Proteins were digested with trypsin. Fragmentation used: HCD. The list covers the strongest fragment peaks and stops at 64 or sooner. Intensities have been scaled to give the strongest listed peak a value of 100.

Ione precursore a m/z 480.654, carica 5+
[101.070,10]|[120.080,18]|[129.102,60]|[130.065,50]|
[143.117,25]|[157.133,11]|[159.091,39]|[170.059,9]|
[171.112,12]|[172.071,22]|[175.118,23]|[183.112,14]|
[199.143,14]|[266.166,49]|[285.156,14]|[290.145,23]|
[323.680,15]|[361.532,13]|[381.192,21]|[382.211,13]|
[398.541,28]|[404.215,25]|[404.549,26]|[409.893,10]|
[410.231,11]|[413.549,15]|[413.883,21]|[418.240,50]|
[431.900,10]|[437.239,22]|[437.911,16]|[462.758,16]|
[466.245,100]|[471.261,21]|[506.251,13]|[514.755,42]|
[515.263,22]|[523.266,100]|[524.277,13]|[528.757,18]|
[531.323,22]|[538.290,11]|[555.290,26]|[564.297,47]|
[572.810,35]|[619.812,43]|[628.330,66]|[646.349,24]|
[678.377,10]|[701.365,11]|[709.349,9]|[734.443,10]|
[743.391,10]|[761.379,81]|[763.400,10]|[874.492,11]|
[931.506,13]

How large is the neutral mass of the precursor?
Multiplying (m/z − 1.00728) by 5 gives a neutral mass of 2398.234 Da.

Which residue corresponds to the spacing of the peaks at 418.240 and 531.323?
Measured gap 113.083 versus residue mass 113.084: a match to leucine or isoleucine (L/I).

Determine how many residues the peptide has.
Residue count: 20.

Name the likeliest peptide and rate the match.
1) KFTGIKHEWQVNGLDDIKDR (prob. 0.99)

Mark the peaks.
101.070 -> imm Q; 120.080 -> imm F; 143.117 -> GI-CO internal; 159.091 -> imm W; 171.112 -> GI internal; 172.071 -> NG internal; 175.118 -> y1; 266.166 -> y4^2+; 285.156 -> NGL internal; 290.145 -> y2; 323.680 -> y5^2+; 381.192 -> y6^2+; 418.240 -> y3; 466.245 -> y8^2+; 471.261 -> b8^2+; 514.755 -> y9-NH3^2+; 523.266 -> y9^2+; 531.323 -> y4; 555.290 -> b9-H2O^2+; 564.297 -> b9^2+; 619.812 -> b10-NH3^2+; 628.330 -> b10^2+; 646.349 -> y5; 761.379 -> y6; 763.400 -> b13^2+